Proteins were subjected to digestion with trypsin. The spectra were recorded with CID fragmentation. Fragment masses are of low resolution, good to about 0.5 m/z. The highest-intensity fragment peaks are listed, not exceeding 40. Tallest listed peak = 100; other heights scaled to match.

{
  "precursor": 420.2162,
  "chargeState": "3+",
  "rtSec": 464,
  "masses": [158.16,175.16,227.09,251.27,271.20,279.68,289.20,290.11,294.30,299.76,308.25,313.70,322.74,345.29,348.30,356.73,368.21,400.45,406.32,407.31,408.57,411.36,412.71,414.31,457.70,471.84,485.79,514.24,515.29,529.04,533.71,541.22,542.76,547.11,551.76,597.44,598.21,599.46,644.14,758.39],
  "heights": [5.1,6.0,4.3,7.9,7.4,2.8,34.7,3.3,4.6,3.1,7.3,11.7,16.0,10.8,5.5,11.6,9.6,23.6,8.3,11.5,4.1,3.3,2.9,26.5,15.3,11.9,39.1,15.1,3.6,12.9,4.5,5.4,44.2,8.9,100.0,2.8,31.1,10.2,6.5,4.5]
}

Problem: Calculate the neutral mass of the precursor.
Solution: Neutral mass: 1257.627 Da; formula: (m/z − 1.00728) × 3.

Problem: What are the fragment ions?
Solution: 175.16 is y1, 289.20 is y3, 547.11 is y5, 644.14 is y6, 322.74 is y6^2, 758.39 is y8, 457.70 is y9^2, 345.29 is b1, 251.27 is b2^2, 279.68 is b3^2, 308.25 is b4^2, 356.73 is b5^2, 485.79 is b7^2, 514.24 is b8^2, 542.76 is b9^2, 158.16 is y1-NH3, 271.20 is y3-H2O, 313.70 is y6-H2O^2, 597.44 is b4-H2O, 414.31 is precursor-H2O^3

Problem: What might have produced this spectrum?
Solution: (+229.16)-DRGGPEEGGR
Chance of being right: 0.99

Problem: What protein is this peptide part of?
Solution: Nuclear receptor coactivator 5 (Ncoa5, Q91W39), residues 326 to 335.

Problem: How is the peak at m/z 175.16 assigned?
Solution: The ion observed at m/z 175.16 is y1. It represents the last residue (R), charge 1+.

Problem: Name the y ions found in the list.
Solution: y1, y3, y5, y6, y8 and y9.